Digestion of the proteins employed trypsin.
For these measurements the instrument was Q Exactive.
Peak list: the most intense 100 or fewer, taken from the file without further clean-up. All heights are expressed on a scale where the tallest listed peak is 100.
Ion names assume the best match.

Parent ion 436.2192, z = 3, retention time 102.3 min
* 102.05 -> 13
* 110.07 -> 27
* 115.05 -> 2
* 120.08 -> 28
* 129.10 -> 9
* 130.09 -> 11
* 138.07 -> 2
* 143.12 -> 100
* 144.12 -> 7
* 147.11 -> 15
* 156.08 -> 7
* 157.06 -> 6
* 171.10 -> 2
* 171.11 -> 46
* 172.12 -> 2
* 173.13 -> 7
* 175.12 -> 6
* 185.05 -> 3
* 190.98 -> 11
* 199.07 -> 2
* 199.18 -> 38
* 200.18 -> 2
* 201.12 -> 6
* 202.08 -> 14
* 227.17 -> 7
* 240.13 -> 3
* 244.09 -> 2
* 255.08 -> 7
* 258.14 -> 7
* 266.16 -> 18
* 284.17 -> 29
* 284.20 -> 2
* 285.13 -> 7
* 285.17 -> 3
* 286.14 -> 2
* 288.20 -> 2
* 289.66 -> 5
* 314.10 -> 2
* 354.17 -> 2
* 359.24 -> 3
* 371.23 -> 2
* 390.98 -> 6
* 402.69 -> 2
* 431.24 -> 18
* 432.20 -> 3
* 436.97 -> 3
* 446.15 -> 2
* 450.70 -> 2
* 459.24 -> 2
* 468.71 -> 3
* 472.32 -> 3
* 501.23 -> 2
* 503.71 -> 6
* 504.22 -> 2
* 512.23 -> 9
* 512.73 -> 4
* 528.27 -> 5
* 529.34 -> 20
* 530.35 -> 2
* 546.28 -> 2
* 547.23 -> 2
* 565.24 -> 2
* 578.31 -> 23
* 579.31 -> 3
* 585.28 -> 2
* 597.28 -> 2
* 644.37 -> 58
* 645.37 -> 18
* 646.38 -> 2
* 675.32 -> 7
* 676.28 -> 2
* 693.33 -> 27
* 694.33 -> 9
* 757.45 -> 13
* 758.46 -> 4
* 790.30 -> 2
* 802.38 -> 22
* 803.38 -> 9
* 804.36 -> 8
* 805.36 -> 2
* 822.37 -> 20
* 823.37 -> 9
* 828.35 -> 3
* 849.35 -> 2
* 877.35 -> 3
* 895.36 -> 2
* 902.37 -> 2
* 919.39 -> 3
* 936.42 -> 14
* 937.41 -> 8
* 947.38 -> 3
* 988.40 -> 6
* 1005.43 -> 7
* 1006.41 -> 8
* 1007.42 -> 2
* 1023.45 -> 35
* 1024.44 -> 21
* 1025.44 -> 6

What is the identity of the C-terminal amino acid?
That is lysine (K).

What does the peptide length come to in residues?
It has 11 residues.

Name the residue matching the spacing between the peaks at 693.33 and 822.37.
The interval measures 129.04 and matches glutamate (E), residue mass 129.04.

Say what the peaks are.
{"102.05": "immonium E", "110.07": "immonium H", "120.08": "immonium F", "129.10": "y1-H2O+", "130.09": "y1-NH3+", "143.12": "a2+", "144.12": "a2+ isotope", "147.11": "y1+", "171.11": "b2+", "172.12": "b2+ isotope", "173.13": "LS-CO internal", "201.12": "LS internal", "202.08": "SN internal", "240.13": "GLS-H2O internal", "244.09": "NE internal", "258.14": "GLS internal", "266.16": "y2-H2O+", "284.17": "y2+", "284.20": "b3+", "285.13": "FH internal", "285.17": "y2+ isotope", "286.14": "FH internal isotope", "289.66": "y4++", "371.23": "b4+", "402.69": "y6-H2O++", "431.24": "y3+", "432.20": "FFH internal", "446.15": "SNED internal", "468.71": "y7++", "503.71": "y8-NH3++", "504.22": "y8-NH3++ isotope", "512.23": "y8++", "512.73": "y8++ isotope", "547.23": "DFFH internal", "578.31": "y4+", "579.31": "y4+ isotope", "597.28": "y10++", "675.32": "y5-H2O+", "693.33": "y5+", "694.33": "y5+ isotope", "804.36": "y6-H2O+", "805.36": "y6-H2O+ isotope", "822.37": "y6+", "823.37": "y6+ isotope", "919.39": "y7-NH3+", "936.42": "y7+", "937.41": "y7+ isotope", "1005.43": "y8-H2O+", "1006.41": "y8-NH3+", "1007.42": "y8-NH3+ isotope", "1023.45": "y8+", "1024.44": "y8+ isotope", "1025.44": "y8+ 2nd isotope"}

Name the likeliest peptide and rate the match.
LGLSNEDFFHK (prob. 0.99)